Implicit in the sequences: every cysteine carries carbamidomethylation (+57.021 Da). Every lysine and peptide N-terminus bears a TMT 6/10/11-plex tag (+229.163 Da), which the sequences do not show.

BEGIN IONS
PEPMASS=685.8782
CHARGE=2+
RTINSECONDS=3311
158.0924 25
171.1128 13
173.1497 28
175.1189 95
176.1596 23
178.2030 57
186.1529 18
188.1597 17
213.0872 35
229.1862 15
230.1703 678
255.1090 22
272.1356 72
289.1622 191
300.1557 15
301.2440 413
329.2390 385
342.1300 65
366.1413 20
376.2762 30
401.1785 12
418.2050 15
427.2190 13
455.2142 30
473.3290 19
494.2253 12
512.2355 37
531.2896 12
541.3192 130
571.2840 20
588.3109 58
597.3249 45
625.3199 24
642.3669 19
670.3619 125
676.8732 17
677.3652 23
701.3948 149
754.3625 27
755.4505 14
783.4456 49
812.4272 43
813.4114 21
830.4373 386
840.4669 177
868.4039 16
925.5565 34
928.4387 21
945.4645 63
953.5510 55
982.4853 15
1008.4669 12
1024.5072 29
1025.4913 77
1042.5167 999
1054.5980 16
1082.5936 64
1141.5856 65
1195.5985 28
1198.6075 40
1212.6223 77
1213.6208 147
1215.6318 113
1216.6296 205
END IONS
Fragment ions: 175.1189 y(1) +R | 289.1622 y(2) +N | 418.2050 y(3) +E | 531.2896 y(4) +L | 588.3109 y(5) +G | 701.3948 y(6) +L | 830.4373 y(7) +E | 945.4645 y(8) +D | 1042.5167 y(9) +P | 329.2390 b(1) +V | 541.3192 b(3) +PD | 670.3619 b(4) +E | 783.4456 b(5) +L | 840.4669 b(6) +G | 953.5510 b(7) +L | 1082.5936 b(8) +E | 158.0924 y(1)-NH3 | 272.1356 y(2)-NH3 | 401.1785 y(3)-NH3 | 571.2840 y(5)-NH3 | 812.4272 y(7)-H2O | 813.4114 y(7)-NH3 | 928.4387 y(8)-NH3 | 1024.5072 y(9)-H2O | 1025.4913 y(9)-NH3 | 301.2440 a(1) | 642.3669 a(4) | 755.4505 a(5) | 925.5565 a(7) | 1054.5980 a(8) | 676.8732 prec-H2O++ | 677.3652 prec-NH3++ | 171.1128 internal LG | 213.0872 internal PD | 300.1557 internal ELG | 342.1300 internal PDE | 455.2142 internal PDEL | 512.2355 internal PDELG | 625.3199 internal PDELGL | 230.1703 cleaved tag
Likeliest peptide: VPDELGLENR
Posterior probability: 99%
Modifications: only the fixed ones
Calculated monoisotopic mass: 1369.7404 Da
Error: +1.0 ppm
Share of listed intensity explained: 82%
Backbone bonds with an ion: 9 of 9
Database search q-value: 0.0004
Taxon: Mus musculus
Precursor neutral mass: 1369.742 Da
Residues whose order the peaks leave open: none

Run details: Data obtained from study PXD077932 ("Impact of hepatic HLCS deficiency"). The sample originates from Mus musculus. The sample: run type: fraction series; material: liver; genotype: Hlcs floxed; time: 24 h fasted; tmt mix: eGFP-injected control and iCre-injected Hlcs liver knockout; fraction: 19. Protease for the digest: trypsin. For these measurements the instrument was Orbitrap Fusion Lumos and fragmentation was done by HCD.